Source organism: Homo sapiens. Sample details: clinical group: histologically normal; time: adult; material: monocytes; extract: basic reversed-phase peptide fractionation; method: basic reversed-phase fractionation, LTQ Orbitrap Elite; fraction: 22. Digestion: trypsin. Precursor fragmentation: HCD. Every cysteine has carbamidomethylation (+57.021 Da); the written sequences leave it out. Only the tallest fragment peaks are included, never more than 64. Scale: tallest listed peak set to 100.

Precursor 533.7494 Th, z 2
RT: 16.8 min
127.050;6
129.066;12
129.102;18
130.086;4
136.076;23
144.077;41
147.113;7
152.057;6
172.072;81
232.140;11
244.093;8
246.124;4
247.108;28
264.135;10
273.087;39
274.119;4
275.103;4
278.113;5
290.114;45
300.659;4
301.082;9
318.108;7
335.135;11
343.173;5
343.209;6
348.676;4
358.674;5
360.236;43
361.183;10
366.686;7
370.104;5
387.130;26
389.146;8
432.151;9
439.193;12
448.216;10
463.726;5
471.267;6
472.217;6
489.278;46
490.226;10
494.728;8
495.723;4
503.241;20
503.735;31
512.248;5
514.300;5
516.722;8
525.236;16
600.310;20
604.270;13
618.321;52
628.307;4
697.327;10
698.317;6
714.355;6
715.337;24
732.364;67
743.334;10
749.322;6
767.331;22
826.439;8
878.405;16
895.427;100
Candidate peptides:
1) [Carbamyl]-QYNEEGRK [0.99]
Calculated mass: 1065.4839 Da; Error: +0.3 ppm; Explained intensity: 60%; Protein: Heterogeneous nuclear ribonucleoprotein U-like protein 1 (HNRNPUL1, Q9BUJ2); Position in protein: 593-600; Organism: Homo sapiens; Residues the ladder does not order: G6-R7
Matched peaks: 129.102 = y1-H2O, 130.086 = y1-NH3, 136.076 = Imm-Y, 144.077 = a1, 147.113 = y1, 172.072 = b1, 244.093 = NE internal, 278.113 = YN internal, 300.659 = y5-H2O++, 318.108 = b2-NH3, 335.135 = b2, 343.173 = EGR internal, 343.209 = y3-NH3, 360.236 = y3, 366.686 = y6++, 432.151 = b3-NH3, 448.216 = y7++, 471.267 = y4-H2O, 472.217 = EEGR internal, 489.278 = y4, 525.236 = parent-NH3++, 600.310 = y5-H2O, 618.321 = y5, 714.355 = y6-H2O, 715.337 = y6-NH3, 732.364 = y6, 878.405 = y7-NH3, 895.427 = y7